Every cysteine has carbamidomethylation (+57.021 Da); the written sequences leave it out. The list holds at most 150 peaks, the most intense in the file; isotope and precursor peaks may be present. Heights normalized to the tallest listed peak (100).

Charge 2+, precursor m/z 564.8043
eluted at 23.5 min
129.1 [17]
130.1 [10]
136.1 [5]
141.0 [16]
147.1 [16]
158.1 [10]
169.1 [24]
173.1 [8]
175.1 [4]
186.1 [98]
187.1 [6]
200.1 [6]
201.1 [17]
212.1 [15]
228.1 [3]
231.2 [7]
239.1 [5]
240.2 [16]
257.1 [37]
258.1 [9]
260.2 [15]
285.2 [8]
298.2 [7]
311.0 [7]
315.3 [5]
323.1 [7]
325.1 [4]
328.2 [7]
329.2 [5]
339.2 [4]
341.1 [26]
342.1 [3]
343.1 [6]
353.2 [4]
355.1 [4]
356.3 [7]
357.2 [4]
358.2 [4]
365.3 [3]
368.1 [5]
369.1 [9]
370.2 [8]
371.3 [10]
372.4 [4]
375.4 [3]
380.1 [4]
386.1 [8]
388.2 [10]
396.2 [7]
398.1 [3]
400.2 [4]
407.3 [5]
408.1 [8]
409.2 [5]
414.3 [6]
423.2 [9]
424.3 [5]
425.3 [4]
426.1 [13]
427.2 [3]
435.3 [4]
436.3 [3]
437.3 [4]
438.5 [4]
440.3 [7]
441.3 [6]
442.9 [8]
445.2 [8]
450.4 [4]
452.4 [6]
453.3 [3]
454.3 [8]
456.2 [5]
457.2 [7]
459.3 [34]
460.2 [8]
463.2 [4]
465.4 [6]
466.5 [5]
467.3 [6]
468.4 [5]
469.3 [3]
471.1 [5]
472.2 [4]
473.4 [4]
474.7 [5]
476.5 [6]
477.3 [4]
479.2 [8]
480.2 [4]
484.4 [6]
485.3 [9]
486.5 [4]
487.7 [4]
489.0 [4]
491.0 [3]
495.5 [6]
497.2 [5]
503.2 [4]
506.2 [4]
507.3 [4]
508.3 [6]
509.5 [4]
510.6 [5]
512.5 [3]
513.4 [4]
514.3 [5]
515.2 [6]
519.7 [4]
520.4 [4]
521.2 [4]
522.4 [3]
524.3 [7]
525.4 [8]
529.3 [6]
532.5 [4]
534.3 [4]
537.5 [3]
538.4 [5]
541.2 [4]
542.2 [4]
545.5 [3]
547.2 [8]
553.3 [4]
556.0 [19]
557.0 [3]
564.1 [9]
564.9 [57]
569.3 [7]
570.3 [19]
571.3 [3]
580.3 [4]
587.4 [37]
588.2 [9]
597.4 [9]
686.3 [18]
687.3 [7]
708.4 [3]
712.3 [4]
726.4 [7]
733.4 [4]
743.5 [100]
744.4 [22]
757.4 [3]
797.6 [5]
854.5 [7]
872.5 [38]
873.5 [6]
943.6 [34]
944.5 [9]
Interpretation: ANAEGVQAQIK (99%)
Modifications: none
Molecular formula: C47H81N15O17
Theoretical neutral mass: 1127.5935 Da
Mass error: +0.5 ppm
Intensity explained: 48%
Measured neutral mass: 1127.594 Da
Residues the ladder does not order: A1-N2
Matched peaks: 147.1 [y1] | 260.2 [y2] | 388.2 [y3] | 459.3 [y4] | 587.4 [y5] | 686.3 [y6] | 743.5 [y7] | 872.5 [y8] | 943.6 [y9] | 186.1 [b2] | 257.1 [b3] | 386.1 [b4] | 129.1 [y1-H2O] | 371.3 [y3-NH3] | 570.3 [y5-NH3] | 854.5 [y8-H2O] | 169.1 [b2-NH3] | 239.1 [b3-H2O] | 240.2 [b3-NH3] | 368.1 [b4-H2O] | 369.1 [b4-NH3] | 426.1 [b5-NH3] | 158.1 [a2] | 556.0 [prec-H2O(2+)] | 427.2 [b5-NH3+i] | 460.2 [y4+i] | 571.3 [y5-NH3+i] | 588.2 [y5+i] | 687.3 [y6+i] | 744.4 [y7+i] | 873.5 [y8+i] | 944.5 [y9+i]

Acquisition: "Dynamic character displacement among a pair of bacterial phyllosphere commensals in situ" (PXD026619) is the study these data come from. Species listed for the study: Rhizobium sp. Leaf68 and Sphingomonas sp. Leaf257. Proteins were subjected to digestion with trypsin. Spectra were recorded on Orbitrap Fusion using HCD fragmentation. Low-resolution MS/MS; allow 0.5 m/z on fragment masses.